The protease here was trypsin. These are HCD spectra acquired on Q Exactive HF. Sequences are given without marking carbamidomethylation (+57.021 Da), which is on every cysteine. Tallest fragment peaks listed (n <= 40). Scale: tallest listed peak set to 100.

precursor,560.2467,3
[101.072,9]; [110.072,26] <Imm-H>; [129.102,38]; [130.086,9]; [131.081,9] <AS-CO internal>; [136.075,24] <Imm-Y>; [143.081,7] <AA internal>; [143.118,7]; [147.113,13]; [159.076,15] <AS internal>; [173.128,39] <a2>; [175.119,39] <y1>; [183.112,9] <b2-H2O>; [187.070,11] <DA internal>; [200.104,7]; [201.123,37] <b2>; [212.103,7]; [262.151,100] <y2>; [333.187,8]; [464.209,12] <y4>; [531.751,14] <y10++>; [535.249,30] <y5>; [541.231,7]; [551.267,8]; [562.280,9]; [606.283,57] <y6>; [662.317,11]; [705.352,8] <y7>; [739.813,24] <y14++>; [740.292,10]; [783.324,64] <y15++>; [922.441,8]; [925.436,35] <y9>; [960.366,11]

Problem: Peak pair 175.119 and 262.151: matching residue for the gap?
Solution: The difference is 87.032, which corresponds to serine (S), residue mass 87.032.

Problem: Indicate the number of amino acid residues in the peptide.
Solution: 16 residues.

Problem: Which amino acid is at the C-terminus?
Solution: R, arginine.

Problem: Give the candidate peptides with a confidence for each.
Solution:
#1 LSDDADHGYVAASDSR, confident, 99%